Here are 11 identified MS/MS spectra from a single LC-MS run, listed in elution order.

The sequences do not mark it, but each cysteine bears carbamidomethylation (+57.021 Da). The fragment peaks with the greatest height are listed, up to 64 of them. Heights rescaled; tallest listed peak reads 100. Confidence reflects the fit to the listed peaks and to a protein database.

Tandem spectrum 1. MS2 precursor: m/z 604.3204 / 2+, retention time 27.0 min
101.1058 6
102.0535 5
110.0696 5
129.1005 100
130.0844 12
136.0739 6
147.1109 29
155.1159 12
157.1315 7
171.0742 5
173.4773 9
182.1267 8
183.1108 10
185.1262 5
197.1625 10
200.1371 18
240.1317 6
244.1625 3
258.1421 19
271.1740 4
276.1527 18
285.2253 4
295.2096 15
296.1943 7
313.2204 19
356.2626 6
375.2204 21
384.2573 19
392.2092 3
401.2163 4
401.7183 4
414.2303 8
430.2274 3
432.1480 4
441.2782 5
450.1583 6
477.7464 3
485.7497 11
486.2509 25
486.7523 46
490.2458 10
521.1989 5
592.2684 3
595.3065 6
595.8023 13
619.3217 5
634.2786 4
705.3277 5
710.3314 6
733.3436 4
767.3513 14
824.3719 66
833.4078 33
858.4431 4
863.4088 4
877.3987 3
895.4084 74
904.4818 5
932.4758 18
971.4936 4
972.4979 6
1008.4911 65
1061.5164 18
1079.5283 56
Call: KALAGGGYDVEK
Conf.: almost certain, 99%
PTMs: none; Calculated mass: 1206.6245 Da; Error: +1.5 ppm; Bond coverage: 10 of 11; Observed mass: 1206.626 Da
Peak assignments:
101.1058 6 a1
102.0535 5 Imm-E
110.0696 5 unknown
129.1005 100 y1-H2O
130.0844 12 y1-NH3
136.0739 6 Imm-Y
147.1109 29 y1
155.1159 12 unknown
157.1315 7 int. AL-CO
171.0742 5 unknown
173.4773 9 unknown
182.1267 8 b2-H2O
183.1108 10 b2-NH3
185.1262 5 int. AL
197.1625 10 unknown
200.1371 18 b2
240.1317 6 unknown
244.1625 3 unknown
258.1421 19 y2-H2O
271.1740 4 unknown
276.1527 18 y2
285.2253 4 a3
295.2096 15 b3-H2O
296.1943 7 b3-NH3
313.2204 19 b3
356.2626 6 a4
375.2204 21 y3
384.2573 19 b4
392.2092 3 unknown
401.2163 4 unknown
401.7183 4 unknown
414.2303 8 unknown
430.2274 3 unknown
432.1480 4 unknown
441.2782 5 b5
450.1583 6 unknown
477.7464 3 unknown
485.7497 11 unknown
486.2509 25 unknown
486.7523 46 unknown
490.2458 10 y4
521.1989 5 unknown
592.2684 3 unknown
595.3065 6 parent-H2O^2+
595.8023 13 parent-NH3^2+
619.3217 5 unknown
634.2786 4 unknown
705.3277 5 unknown
710.3314 6 y6
733.3436 4 unknown
767.3513 14 y7
824.3719 66 y8
833.4078 33 b9
858.4431 4 unknown
863.4088 4 unknown
877.3987 3 y9-H2O
895.4084 74 y9
904.4818 5 a10
932.4758 18 b10
971.4936 4 unknown
972.4979 6 unknown
1008.4911 65 y10
1061.5164 18 b11
1079.5283 56 y11

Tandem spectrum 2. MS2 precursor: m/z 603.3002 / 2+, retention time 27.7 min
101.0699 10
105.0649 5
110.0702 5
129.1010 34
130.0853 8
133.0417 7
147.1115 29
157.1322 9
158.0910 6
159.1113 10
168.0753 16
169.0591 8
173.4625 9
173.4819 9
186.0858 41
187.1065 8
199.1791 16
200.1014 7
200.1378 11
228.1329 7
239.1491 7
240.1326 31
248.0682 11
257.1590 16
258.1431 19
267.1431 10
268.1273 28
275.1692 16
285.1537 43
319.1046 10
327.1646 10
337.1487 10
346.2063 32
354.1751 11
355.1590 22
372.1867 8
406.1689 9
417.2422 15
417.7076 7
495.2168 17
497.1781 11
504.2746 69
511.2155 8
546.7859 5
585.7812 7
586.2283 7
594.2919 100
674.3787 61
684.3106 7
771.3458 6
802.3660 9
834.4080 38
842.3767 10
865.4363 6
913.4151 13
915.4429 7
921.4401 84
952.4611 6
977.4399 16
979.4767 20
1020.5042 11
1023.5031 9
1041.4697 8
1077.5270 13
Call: QGVSCAVSAAQK
Conf.: almost certain, 99%
PTMs: only the fixed ones; Calculated mass: 1204.5870 Da; Error: -1.0 ppm; Bond coverage: 10 of 11; Observed mass: 1204.586 Da
Peak assignments:
101.0699 10 a1
105.0649 5 unknown
110.0702 5 unknown
129.1010 34 y1-H2O
130.0853 8 y1-NH3
133.0417 7 Imm-C(cam)
147.1115 29 y1
157.1322 9 unknown
158.0910 6 a2
159.1113 10 int. VS-CO
168.0753 16 b2-H2O
169.0591 8 b2-NH3
173.4625 9 unknown
173.4819 9 unknown
186.0858 41 b2
187.1065 8 int. VS
199.1791 16 unknown
200.1014 7 int. AQ
200.1378 11 unknown
228.1329 7 unknown
239.1491 7 unknown
240.1326 31 unknown
248.0682 11 int. SC
257.1590 16 a3
258.1431 19 y2-NH3
267.1431 10 b3-H2O
268.1273 28 b3-NH3
275.1692 16 y2
285.1537 43 b3
319.1046 10 int. SCA
327.1646 10 unknown
337.1487 10 unknown
346.2063 32 y3
354.1751 11 b4-H2O
355.1590 22 b4-NH3
372.1867 8 b4
406.1689 9 unknown
417.2422 15 y4
417.7076 7 y8^2+
495.2168 17 unknown
497.1781 11 unknown
504.2746 69 y5
511.2155 8 unknown
546.7859 5 unknown
585.7812 7 unknown
586.2283 7 b6-NH3
594.2919 100 parent-H2O^2+
674.3787 61 y7
684.3106 7 b7-H2O
771.3458 6 b8-H2O
802.3660 9 unknown
834.4080 38 y8
842.3767 10 b9-H2O
865.4363 6 unknown
913.4151 13 b10-H2O
915.4429 7 unknown
921.4401 84 y9
952.4611 6 unknown
977.4399 16 unknown
979.4767 20 unknown
1020.5042 11 y10
1023.5031 9 unknown
1041.4697 8 b11-H2O
1077.5270 13 y11

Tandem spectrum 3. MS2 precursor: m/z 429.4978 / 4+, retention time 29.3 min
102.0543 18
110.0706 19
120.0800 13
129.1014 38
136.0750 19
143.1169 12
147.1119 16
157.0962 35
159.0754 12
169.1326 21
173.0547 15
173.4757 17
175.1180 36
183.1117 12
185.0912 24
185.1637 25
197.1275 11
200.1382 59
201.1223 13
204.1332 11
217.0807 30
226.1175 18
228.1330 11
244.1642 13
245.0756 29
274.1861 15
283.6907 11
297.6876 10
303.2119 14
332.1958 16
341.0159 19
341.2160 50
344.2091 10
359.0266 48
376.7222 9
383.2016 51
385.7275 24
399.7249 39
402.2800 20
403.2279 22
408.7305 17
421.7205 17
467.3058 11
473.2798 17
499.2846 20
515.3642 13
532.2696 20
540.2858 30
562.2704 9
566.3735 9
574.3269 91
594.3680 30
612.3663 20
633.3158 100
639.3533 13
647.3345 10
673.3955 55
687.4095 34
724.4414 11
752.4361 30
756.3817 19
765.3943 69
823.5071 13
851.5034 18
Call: VLRPQVSAVPQHAQGK
Conf.: almost certain, 99%
PTMs: none; Calculated mass: 1713.9638 Da; Error: -1.0 ppm; Bond coverage: 7 of 15; Observed mass: 1713.962 Da
Peak assignments:
102.0543 18 unknown
110.0706 19 Imm-H
120.0800 13 unknown
129.1014 38 y1-H2O
136.0750 19 unknown
143.1169 12 unknown
147.1119 16 y1
157.0962 35 unknown
159.0754 12 unknown
169.1326 21 unknown
173.0547 15 unknown
173.4757 17 unknown
175.1180 36 unknown
183.1117 12 unknown
185.0912 24 unknown
185.1637 25 a2
197.1275 11 unknown
200.1382 59 unknown
201.1223 13 unknown
204.1332 11 y2
217.0807 30 unknown
226.1175 18 unknown
228.1330 11 unknown
244.1642 13 unknown
245.0756 29 unknown
274.1861 15 unknown
283.6907 11 unknown
297.6876 10 b5^2+
303.2119 14 unknown
332.1958 16 unknown
341.0159 19 unknown
341.2160 50 unknown
344.2091 10 unknown
359.0266 48 unknown
376.7222 9 unknown
383.2016 51 y7^2+
385.7275 24 unknown
399.7249 39 unknown
402.2800 20 unknown
403.2279 22 y4
408.7305 17 unknown
421.7205 17 unknown
467.3058 11 unknown
473.2798 17 unknown
499.2846 20 unknown
515.3642 13 unknown
532.2696 20 unknown
540.2858 30 y5
562.2704 9 int. PQHAQ
566.3735 9 a5
574.3269 91 unknown
594.3680 30 b5
612.3663 20 unknown
633.3158 100 unknown
639.3533 13 unknown
647.3345 10 unknown
673.3955 55 unknown
687.4095 34 unknown
724.4414 11 unknown
752.4361 30 unknown
756.3817 19 unknown
765.3943 69 y7
823.5071 13 a8
851.5034 18 b8

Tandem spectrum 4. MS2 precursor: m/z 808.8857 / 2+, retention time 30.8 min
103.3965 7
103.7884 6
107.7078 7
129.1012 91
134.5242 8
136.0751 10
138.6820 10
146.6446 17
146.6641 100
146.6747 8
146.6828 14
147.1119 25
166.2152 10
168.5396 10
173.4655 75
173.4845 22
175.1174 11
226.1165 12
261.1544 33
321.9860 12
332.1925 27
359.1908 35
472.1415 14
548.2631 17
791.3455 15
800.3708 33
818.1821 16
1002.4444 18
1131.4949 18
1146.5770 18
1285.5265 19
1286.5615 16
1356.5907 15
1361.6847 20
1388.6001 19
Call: KTGQAEGFSYTDANK
Conf.: highly likely, 90%
PTMs: none; Calculated mass: 1615.7478 Da; Error: +5.6 ppm; Bond coverage: 6 of 14; Observed mass: 1615.757 Da
Peak assignments:
103.3965 7 unknown
103.7884 6 unknown
107.7078 7 unknown
129.1012 91 y1-H2O
134.5242 8 unknown
136.0751 10 Imm-Y
138.6820 10 unknown
146.6446 17 unknown
146.6641 100 unknown
146.6747 8 unknown
146.6828 14 unknown
147.1119 25 y1
166.2152 10 unknown
168.5396 10 unknown
173.4655 75 unknown
173.4845 22 unknown
175.1174 11 unknown
226.1165 12 unknown
261.1544 33 y2
321.9860 12 unknown
332.1925 27 y3
359.1908 35 unknown
472.1415 14 unknown
548.2631 17 y5
791.3455 15 unknown
800.3708 33 parent-NH3^2+
818.1821 16 unknown
1002.4444 18 y9
1131.4949 18 y10
1146.5770 18 unknown
1285.5265 19 unknown
1286.5615 16 unknown
1356.5907 15 b13
1361.6847 20 unknown
1388.6001 19 unknown

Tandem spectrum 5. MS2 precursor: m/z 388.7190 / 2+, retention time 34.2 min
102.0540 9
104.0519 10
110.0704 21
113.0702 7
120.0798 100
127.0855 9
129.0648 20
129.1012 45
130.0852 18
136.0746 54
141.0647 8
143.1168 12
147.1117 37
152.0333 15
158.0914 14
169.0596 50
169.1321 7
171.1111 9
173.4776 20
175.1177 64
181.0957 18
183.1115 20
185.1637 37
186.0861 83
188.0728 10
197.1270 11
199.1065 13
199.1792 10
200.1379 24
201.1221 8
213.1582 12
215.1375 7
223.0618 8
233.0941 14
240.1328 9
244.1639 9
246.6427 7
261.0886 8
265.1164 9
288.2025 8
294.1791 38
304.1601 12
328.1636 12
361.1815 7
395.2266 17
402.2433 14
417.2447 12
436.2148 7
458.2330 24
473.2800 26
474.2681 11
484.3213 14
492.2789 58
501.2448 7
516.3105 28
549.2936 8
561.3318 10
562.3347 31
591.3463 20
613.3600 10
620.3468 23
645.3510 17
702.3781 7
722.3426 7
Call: GQVPTFK
Conf.: almost certain, 99%
PTMs: none; Calculated mass: 775.4228 Da; Error: +0.8 ppm; Bond coverage: 5 of 6; Observed mass: 775.423 Da
Peak assignments:
102.0540 9 unknown
104.0519 10 unknown
110.0704 21 unknown
113.0702 7 unknown
120.0798 100 Imm-F
127.0855 9 unknown
129.0648 20 unknown
129.1012 45 y1-H2O
130.0852 18 y1-NH3
136.0746 54 unknown
141.0647 8 unknown
143.1168 12 unknown
147.1117 37 y1
152.0333 15 unknown
158.0914 14 a2
169.0596 50 b2-NH3
169.1321 7 unknown
171.1111 9 unknown
173.4776 20 unknown
175.1177 64 unknown
181.0957 18 unknown
183.1115 20 unknown
185.1637 37 unknown
186.0861 83 b2
188.0728 10 unknown
197.1270 11 unknown
199.1065 13 unknown
199.1792 10 unknown
200.1379 24 unknown
201.1221 8 unknown
213.1582 12 unknown
215.1375 7 unknown
223.0618 8 unknown
233.0941 14 unknown
240.1328 9 unknown
244.1639 9 unknown
246.6427 7 y4^2+
261.0886 8 unknown
265.1164 9 unknown
288.2025 8 unknown
294.1791 38 y2
304.1601 12 unknown
328.1636 12 unknown
361.1815 7 unknown
395.2266 17 y3
402.2433 14 unknown
417.2447 12 unknown
436.2148 7 unknown
458.2330 24 unknown
473.2800 26 unknown
474.2681 11 y4-H2O
484.3213 14 unknown
492.2789 58 y4
501.2448 7 unknown
516.3105 28 unknown
549.2936 8 unknown
561.3318 10 unknown
562.3347 31 unknown
591.3463 20 y5
613.3600 10 unknown
620.3468 23 unknown
645.3510 17 unknown
702.3781 7 y6-NH3
722.3426 7 unknown

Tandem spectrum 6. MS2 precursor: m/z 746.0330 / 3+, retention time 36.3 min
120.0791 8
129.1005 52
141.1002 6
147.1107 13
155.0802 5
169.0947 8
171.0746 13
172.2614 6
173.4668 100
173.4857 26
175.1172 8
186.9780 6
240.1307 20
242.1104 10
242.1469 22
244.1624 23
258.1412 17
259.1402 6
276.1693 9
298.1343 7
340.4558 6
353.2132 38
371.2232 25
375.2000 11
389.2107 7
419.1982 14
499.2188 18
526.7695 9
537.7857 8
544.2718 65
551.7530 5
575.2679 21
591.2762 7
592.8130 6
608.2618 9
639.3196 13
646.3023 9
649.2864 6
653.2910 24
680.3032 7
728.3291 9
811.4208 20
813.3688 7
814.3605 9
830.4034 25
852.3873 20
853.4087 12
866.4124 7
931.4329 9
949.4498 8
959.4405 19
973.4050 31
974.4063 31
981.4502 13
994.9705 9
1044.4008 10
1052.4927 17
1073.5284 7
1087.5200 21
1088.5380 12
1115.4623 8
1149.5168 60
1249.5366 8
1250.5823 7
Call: RFDKPADEKPAEGGEFSVEK
Conf.: highly likely, 90%
PTMs: none; Calculated mass: 2235.0808 Da; Error: -1.6 ppm; Bond coverage: 9 of 19; Observed mass: 2235.077 Da
Peak assignments:
120.0791 8 Imm-F
129.1005 52 y1-H2O
141.1002 6 unknown
147.1107 13 y1
155.0802 5 unknown
169.0947 8 unknown
171.0746 13 unknown
172.2614 6 unknown
173.4668 100 unknown
173.4857 26 unknown
175.1172 8 unknown
186.9780 6 unknown
240.1307 20 unknown
242.1104 10 unknown
242.1469 22 unknown
244.1624 23 unknown
258.1412 17 y2-H2O
259.1402 6 unknown
276.1693 9 unknown
298.1343 7 int. PAE
340.4558 6 unknown
353.2132 38 unknown
371.2232 25 unknown
375.2000 11 unknown
389.2107 7 unknown
419.1982 14 b3
499.2188 18 unknown
526.7695 9 unknown
537.7857 8 unknown
544.2718 65 b9^2+
551.7530 5 unknown
575.2679 21 y11^2+
591.2762 7 unknown
592.8130 6 b10^2+
608.2618 9 unknown
639.3196 13 y12^2+
646.3023 9 unknown
649.2864 6 unknown
653.2910 24 unknown
680.3032 7 unknown
728.3291 9 unknown
811.4208 20 unknown
813.3688 7 b7-NH3
814.3605 9 unknown
830.4034 25 b7
852.3873 20 y8
853.4087 12 unknown
866.4124 7 unknown
931.4329 9 b17^2+
949.4498 8 unknown
959.4405 19 b8
973.4050 31 unknown
974.4063 31 unknown
981.4502 13 y9
994.9705 9 unknown
1044.4008 10 unknown
1052.4927 17 y10
1073.5284 7 unknown
1087.5200 21 b9
1088.5380 12 unknown
1115.4623 8 unknown
1149.5168 60 y11
1249.5366 8 unknown
1250.5823 7 unknown

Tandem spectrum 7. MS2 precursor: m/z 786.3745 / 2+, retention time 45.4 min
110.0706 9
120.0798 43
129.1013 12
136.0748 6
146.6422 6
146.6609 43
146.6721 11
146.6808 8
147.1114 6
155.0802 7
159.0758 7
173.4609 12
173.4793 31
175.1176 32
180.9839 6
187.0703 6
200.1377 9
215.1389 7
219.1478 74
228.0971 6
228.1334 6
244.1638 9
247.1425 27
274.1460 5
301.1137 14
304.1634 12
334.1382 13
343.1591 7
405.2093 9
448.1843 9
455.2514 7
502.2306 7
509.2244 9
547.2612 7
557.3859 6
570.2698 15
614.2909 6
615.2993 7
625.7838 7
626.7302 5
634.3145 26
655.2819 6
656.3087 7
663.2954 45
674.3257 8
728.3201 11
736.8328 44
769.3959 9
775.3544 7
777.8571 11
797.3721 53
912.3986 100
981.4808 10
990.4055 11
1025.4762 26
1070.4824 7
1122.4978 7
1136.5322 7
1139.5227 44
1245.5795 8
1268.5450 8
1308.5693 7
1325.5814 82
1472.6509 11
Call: VFGENIDYSEKDR
Conf.: almost certain, 99%
PTMs: none; Calculated mass: 1570.7264 Da; Error: +5.1 ppm; Bond coverage: 9 of 12; Observed mass: 1570.734 Da
Peak assignments:
110.0706 9 unknown
120.0798 43 Imm-F
129.1013 12 unknown
136.0748 6 Imm-Y
146.6422 6 unknown
146.6609 43 unknown
146.6721 11 unknown
146.6808 8 unknown
147.1114 6 unknown
155.0802 7 unknown
159.0758 7 int. GE-CO
173.4609 12 unknown
173.4793 31 unknown
175.1176 32 y1
180.9839 6 unknown
187.0703 6 int. GE
200.1377 9 int. NI-CO
215.1389 7 unknown
219.1478 74 a2
228.0971 6 unknown
228.1334 6 int. NI
244.1638 9 unknown
247.1425 27 b2
274.1460 5 unknown
301.1137 14 int. GEN
304.1634 12 b3
334.1382 13 int. FGE
343.1591 7 int. NID
405.2093 9 unknown
448.1843 9 y7-NH3^2+
455.2514 7 unknown
502.2306 7 unknown
509.2244 9 unknown
547.2612 7 unknown
557.3859 6 unknown
570.2698 15 y9^2+
614.2909 6 unknown
615.2993 7 unknown
625.7838 7 y10-H2O^2+
626.7302 5 unknown
634.3145 26 y5
655.2819 6 unknown
656.3087 7 unknown
663.2954 45 y11^2+
674.3257 8 unknown
728.3201 11 y12-NH3^2+
736.8328 44 y12^2+
769.3959 9 unknown
775.3544 7 b7
777.8571 11 parent-NH3^2+
797.3721 53 y6
912.3986 100 y7
981.4808 10 unknown
990.4055 11 unknown
1025.4762 26 y8
1070.4824 7 unknown
1122.4978 7 y9-NH3
1136.5322 7 unknown
1139.5227 44 y9
1245.5795 8 unknown
1268.5450 8 unknown
1308.5693 7 y11-NH3
1325.5814 82 y11
1472.6509 11 y12

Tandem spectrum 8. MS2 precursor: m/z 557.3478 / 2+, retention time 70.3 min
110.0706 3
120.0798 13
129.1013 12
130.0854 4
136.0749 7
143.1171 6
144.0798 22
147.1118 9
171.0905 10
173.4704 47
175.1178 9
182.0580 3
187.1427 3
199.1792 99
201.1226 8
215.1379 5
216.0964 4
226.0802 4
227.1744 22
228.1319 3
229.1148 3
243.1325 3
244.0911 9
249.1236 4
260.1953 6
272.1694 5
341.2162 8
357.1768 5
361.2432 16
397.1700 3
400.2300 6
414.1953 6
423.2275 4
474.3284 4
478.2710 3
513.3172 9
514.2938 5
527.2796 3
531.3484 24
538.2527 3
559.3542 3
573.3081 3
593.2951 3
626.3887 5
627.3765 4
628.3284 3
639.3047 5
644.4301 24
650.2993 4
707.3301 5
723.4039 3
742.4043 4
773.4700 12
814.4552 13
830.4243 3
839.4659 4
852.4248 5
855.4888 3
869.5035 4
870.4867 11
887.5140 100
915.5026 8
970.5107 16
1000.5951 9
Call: LINELGLTLK
Conf.: almost certain, 99%
PTMs: none; Calculated mass: 1112.6805 Da; Error: +0.5 ppm; Bond coverage: 9 of 9; Observed mass: 1112.681 Da
Peak assignments:
110.0706 3 unknown
120.0798 13 unknown
129.1013 12 y1-H2O
130.0854 4 y1-NH3
136.0749 7 unknown
143.1171 6 unknown
144.0798 22 unknown
147.1118 9 y1
171.0905 10 unknown
173.4704 47 unknown
175.1178 9 unknown
182.0580 3 unknown
187.1427 3 int. LT-CO
199.1792 99 a2
201.1226 8 unknown
215.1379 5 int. LT
216.0964 4 int. NE-CO
226.0802 4 int. NE-H2O
227.1744 22 b2
228.1319 3 int. IN
229.1148 3 unknown
243.1325 3 int. EL
244.0911 9 int. NE
249.1236 4 unknown
260.1953 6 y2
272.1694 5 unknown
341.2162 8 b3
357.1768 5 int. INE
361.2432 16 y3
397.1700 3 unknown
400.2300 6 unknown
414.1953 6 int. NELG
423.2275 4 unknown
474.3284 4 y4
478.2710 3 unknown
513.3172 9 unknown
514.2938 5 unknown
527.2796 3 unknown
531.3484 24 y5
538.2527 3 unknown
559.3542 3 unknown
573.3081 3 unknown
593.2951 3 unknown
626.3887 5 unknown
627.3765 4 unknown
628.3284 3 unknown
639.3047 5 unknown
644.4301 24 y6
650.2993 4 unknown
707.3301 5 unknown
723.4039 3 unknown
742.4043 4 unknown
773.4700 12 y7
814.4552 13 unknown
830.4243 3 unknown
839.4659 4 unknown
852.4248 5 unknown
855.4888 3 unknown
869.5035 4 y8-H2O
870.4867 11 y8-NH3
887.5140 100 y8
915.5026 8 unknown
970.5107 16 unknown
1000.5951 9 y9

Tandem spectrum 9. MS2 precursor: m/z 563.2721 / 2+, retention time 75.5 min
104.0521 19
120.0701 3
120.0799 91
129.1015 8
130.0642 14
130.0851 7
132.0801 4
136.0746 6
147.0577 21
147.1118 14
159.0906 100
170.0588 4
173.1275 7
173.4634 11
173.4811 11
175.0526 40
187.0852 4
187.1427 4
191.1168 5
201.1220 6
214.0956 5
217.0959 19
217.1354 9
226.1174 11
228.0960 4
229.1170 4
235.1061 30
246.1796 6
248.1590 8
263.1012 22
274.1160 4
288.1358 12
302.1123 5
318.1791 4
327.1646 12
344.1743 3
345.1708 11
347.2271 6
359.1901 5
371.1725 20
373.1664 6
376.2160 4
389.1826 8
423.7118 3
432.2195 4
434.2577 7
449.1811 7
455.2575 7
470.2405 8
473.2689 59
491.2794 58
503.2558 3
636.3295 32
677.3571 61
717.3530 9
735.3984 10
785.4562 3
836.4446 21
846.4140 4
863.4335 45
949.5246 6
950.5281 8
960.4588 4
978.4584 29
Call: FDWWGSTVK
Conf.: almost certain, 99%
PTMs: none; Calculated mass: 1124.5291 Da; Error: +0.5 ppm; Bond coverage: 8 of 8; Observed mass: 1124.530 Da
Peak assignments:
104.0521 19 unknown
120.0701 3 unknown
120.0799 91 Imm-F
129.1015 8 y1-H2O
130.0642 14 unknown
130.0851 7 y1-NH3
132.0801 4 unknown
136.0746 6 unknown
147.0577 21 unknown
147.1118 14 y1
159.0906 100 Imm-W
170.0588 4 unknown
173.1275 7 int. TV-CO
173.4634 11 unknown
173.4811 11 unknown
175.0526 40 unknown
187.0852 4 unknown
187.1427 4 unknown
191.1168 5 unknown
201.1220 6 int. TV
214.0956 5 unknown
217.0959 19 unknown
217.1354 9 unknown
226.1174 11 unknown
228.0960 4 unknown
229.1170 4 unknown
235.1061 30 a2
246.1796 6 y2
248.1590 8 unknown
263.1012 22 b2
274.1160 4 int. DW-CO
288.1358 12 unknown
302.1123 5 int. DW
318.1791 4 unknown
327.1646 12 unknown
344.1743 3 unknown
345.1708 11 int. WW-CO
347.2271 6 y3
359.1901 5 unknown
371.1725 20 unknown
373.1664 6 int. WW
376.2160 4 unknown
389.1826 8 unknown
423.7118 3 y7-NH3^2+
432.2195 4 y7^2+
434.2577 7 y4
449.1811 7 b3
455.2575 7 unknown
470.2405 8 unknown
473.2689 59 y5-H2O
491.2794 58 y5
503.2558 3 unknown
636.3295 32 unknown
677.3571 61 y6
717.3530 9 unknown
735.3984 10 unknown
785.4562 3 unknown
836.4446 21 unknown
846.4140 4 y7-NH3
863.4335 45 y7
949.5246 6 unknown
950.5281 8 unknown
960.4588 4 y8-H2O
978.4584 29 y8

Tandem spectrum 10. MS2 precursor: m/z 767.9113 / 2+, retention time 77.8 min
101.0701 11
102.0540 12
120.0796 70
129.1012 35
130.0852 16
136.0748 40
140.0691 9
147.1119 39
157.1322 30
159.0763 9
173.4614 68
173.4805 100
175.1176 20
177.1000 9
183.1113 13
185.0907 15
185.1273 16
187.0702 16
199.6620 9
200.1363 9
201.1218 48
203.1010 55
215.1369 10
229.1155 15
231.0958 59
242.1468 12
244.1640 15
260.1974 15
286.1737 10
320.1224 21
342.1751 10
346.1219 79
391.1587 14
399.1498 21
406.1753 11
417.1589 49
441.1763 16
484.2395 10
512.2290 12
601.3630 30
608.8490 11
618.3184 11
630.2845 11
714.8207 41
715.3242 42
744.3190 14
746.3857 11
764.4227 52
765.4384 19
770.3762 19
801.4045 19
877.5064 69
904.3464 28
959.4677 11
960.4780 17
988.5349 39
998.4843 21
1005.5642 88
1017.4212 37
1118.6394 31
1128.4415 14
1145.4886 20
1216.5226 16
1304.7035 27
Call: TEDALQLYNQVIK
Conf.: almost certain, 99%
PTMs: none; Calculated mass: 1533.8039 Da; Error: +2.7 ppm; Bond coverage: 9 of 12; Observed mass: 1533.808 Da
Peak assignments:
101.0701 11 Imm-Q
102.0540 12 Imm-E
120.0796 70 unknown
129.1012 35 y1-H2O
130.0852 16 y1-NH3
136.0748 40 Imm-Y
140.0691 9 unknown
147.1119 39 y1
157.1322 30 int. AL-CO
159.0763 9 int. DA-CO
173.4614 68 unknown
173.4805 100 unknown
175.1176 20 unknown
177.1000 9 unknown
183.1113 13 unknown
185.0907 15 unknown
185.1273 16 int. AL
187.0702 16 int. DA
199.6620 9 unknown
200.1363 9 unknown
201.1218 48 unknown
203.1010 55 a2
215.1369 10 unknown
229.1155 15 unknown
231.0958 59 b2
242.1468 12 int. LQ
244.1640 15 unknown
260.1974 15 y2
286.1737 10 unknown
320.1224 21 unknown
342.1751 10 int. NQV
346.1219 79 b3
391.1587 14 unknown
399.1498 21 b4-H2O
406.1753 11 unknown
417.1589 49 b4
441.1763 16 unknown
484.2395 10 unknown
512.2290 12 b5-H2O
601.3630 30 y5
608.8490 11 unknown
618.3184 11 unknown
630.2845 11 unknown
714.8207 41 unknown
715.3242 42 unknown
744.3190 14 unknown
746.3857 11 unknown
764.4227 52 y6
765.4384 19 unknown
770.3762 19 unknown
801.4045 19 unknown
877.5064 69 y7
904.3464 28 unknown
959.4677 11 unknown
960.4780 17 unknown
988.5349 39 y8-NH3
998.4843 21 unknown
1005.5642 88 y8
1017.4212 37 unknown
1118.6394 31 y9
1128.4415 14 unknown
1145.4886 20 unknown
1216.5226 16 unknown
1304.7035 27 y11

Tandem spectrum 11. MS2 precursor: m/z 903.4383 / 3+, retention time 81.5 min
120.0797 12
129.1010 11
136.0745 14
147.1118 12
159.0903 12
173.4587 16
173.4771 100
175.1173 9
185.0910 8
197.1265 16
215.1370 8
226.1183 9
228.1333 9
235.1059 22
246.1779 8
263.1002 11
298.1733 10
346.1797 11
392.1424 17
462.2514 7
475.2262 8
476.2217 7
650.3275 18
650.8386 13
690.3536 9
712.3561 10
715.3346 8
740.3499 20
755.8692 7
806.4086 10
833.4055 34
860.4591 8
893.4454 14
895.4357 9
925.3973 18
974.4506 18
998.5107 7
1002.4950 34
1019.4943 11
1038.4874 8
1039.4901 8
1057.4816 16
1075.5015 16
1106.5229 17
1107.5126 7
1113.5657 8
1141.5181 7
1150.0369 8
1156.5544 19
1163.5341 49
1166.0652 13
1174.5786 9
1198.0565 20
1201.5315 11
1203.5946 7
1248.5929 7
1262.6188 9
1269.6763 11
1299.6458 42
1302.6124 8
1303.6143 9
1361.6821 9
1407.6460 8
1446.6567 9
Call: LSSSDHIYATVQSGVGSWGQWTDVK
Conf.: almost certain, 99%
PTMs: none; Calculated mass: 2707.2878 Da; Error: +1.9 ppm; Bond coverage: 13 of 24; Observed mass: 2707.293 Da
Peak assignments:
120.0797 12 unknown
129.1010 11 y1-H2O
136.0745 14 Imm-Y
147.1118 12 y1
159.0903 12 Imm-W
173.4587 16 unknown
173.4771 100 unknown
175.1173 9 unknown
185.0910 8 unknown
197.1265 16 unknown
215.1370 8 unknown
226.1183 9 unknown
228.1333 9 unknown
235.1059 22 unknown
246.1779 8 y2
263.1002 11 unknown
298.1733 10 unknown
346.1797 11 unknown
392.1424 17 unknown
462.2514 7 y4
475.2262 8 unknown
476.2217 7 unknown
650.3275 18 unknown
650.8386 13 unknown
690.3536 9 unknown
712.3561 10 a7
715.3346 8 b14-NH3^2+
740.3499 20 b7
755.8692 7 unknown
806.4086 10 unknown
833.4055 34 y7
860.4591 8 unknown
893.4454 14 unknown
895.4357 9 unknown
925.3973 18 unknown
974.4506 18 b9
998.5107 7 unknown
1002.4950 34 unknown
1019.4943 11 y8
1038.4874 8 unknown
1039.4901 8 unknown
1057.4816 16 b10-H2O
1075.5015 16 b10
1106.5229 17 y9
1107.5126 7 unknown
1113.5657 8 unknown
1141.5181 7 unknown
1150.0369 8 unknown
1156.5544 19 b11-H2O
1163.5341 49 y10
1166.0652 13 unknown
1174.5786 9 b11
1198.0565 20 unknown
1201.5315 11 unknown
1203.5946 7 unknown
1248.5929 7 unknown
1262.6188 9 y11
1269.6763 11 unknown
1299.6458 42 unknown
1302.6124 8 b12
1303.6143 9 b12 isotope
1361.6821 9 unknown
1407.6460 8 unknown
1446.6567 9 b14

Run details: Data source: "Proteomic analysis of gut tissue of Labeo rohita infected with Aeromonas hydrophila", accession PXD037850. The sample comes from Labeo rohita. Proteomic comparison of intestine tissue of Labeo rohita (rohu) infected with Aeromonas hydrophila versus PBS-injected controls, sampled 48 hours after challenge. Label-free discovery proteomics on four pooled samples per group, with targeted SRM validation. Conditions of this sample: material: intestine tissue; treatment: vehicle (PBS injection); time: 48 hours post infection. The digesting enzyme was trypsin. Spectra were acquired by HCD fragmentation; the instrument was Orbitrap Fusion.